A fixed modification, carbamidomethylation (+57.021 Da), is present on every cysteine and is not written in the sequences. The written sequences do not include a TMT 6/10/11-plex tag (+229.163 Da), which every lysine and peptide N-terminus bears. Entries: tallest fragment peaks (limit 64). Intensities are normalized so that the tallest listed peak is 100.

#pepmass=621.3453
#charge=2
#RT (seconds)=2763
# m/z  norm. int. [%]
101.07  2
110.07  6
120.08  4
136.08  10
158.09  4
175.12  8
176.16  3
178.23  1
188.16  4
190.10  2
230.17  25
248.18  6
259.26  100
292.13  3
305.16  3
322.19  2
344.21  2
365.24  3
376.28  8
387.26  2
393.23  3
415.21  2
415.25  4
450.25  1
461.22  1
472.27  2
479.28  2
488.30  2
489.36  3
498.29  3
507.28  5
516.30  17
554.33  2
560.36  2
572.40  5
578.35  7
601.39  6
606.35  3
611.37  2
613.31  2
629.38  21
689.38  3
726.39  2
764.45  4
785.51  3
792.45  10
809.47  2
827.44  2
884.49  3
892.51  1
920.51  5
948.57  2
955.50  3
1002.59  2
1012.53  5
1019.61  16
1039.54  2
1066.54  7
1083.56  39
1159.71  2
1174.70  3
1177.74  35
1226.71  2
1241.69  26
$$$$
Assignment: GGATLYQFR
Estimated confidence: secure, 99%
Next best: none
Mods: only the fixed ones; Theoretical neutral mass: 1240.6767 Da; Error: -0.5 ppm; Matched intensity: 36%; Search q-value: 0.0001; Source protein: Thiamine-phosphate synthase (thiE, P39594); Organism: Bacillus subtilis; Observed mass: 1240.676 Da
Annotated peaks: immonium Q at 101.07, immonium F at 120.08, immonium Y at 136.08, y1-NH3 at 158.09, y1 at 175.12, intact tag at 230.17, y2-NH3 at 305.16, y2 at 322.19, b2 at 344.21, a3 at 387.26, b3 at 415.25, y3 at 450.25, a4 at 488.30, b4-H2O at 498.29, b4 at 516.30, a5 at 601.39, b5-H2O at 611.37, y4 at 613.31, b5 at 629.38, y5 at 726.39, a6 at 764.45, b6 at 792.45, y6 at 827.44, a7 at 892.51, b7 at 920.51, y8 at 955.50, prec at 1241.69

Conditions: The sample was obtained from Bacillus subtilis PY79. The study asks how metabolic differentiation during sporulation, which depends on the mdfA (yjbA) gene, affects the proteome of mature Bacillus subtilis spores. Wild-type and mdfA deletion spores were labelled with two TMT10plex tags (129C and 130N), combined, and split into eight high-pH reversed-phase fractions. Conditions of this sample: strain: PY79; material: mature spores; extract: high pH reversed-phase peptide fraction; fraction: 5. The sample was digested using trypsin. Spectrometer: Orbitrap Fusion.